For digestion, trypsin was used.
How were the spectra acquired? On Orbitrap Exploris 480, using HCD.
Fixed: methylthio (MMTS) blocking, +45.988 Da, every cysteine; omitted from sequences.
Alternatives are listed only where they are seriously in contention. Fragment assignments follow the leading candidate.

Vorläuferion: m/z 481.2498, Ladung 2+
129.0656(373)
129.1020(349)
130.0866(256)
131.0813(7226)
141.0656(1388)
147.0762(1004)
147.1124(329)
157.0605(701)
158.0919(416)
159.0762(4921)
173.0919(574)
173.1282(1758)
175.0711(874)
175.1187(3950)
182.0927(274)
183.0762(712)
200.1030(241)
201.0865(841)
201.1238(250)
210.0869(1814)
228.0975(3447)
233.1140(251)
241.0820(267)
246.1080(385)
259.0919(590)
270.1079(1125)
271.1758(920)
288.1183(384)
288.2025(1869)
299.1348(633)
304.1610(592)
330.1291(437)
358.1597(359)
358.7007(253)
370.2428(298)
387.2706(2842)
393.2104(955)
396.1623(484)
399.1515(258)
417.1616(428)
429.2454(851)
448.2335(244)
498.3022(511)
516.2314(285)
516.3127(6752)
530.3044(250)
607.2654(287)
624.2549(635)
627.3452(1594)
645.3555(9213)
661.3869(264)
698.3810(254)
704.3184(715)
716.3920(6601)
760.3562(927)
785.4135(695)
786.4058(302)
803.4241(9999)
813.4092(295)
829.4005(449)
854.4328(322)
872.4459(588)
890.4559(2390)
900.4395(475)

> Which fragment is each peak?
175.12 y1
288.20 y2
387.27 y3
516.31 y4
645.36 y5
716.39 y6
358.70 y6 2+
803.42 y7
890.46 y8
159.08 b2
246.11 b3
158.09 y1-NH3
271.18 y2-NH3
370.24 y3-NH3
498.30 y4-H2O
627.35 y5-H2O
698.38 y6-H2O
785.41 y7-H2O
393.21 y7-H2O 2+
872.45 y8-H2O
141.07 b2-H2O
228.10 b3-H2O
299.13 b4-H2O
131.08 a2
147.08 internal-SS-CO
157.06 internal-SS-H2O
173.09 internal-AE-CO
175.07 internal-SS
183.08 internal-AE-H2O
201.09 internal-AE
241.08 internal-EE-H2O
259.09 internal-EE
270.11 internal-SAE-H2O
288.12 internal-SAE
330.13 internal-AEE
358.16 internal-EEV
417.16 internal-SAEE

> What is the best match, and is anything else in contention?
ASSAEEVLR
Certainty: 0.99
Another precursor seems to contribute: HGNSPMLPSTDER (3+, m/z 480.89): y2 304.16, b4 396.16, y5 607.27, b6 624.25, y6 704.32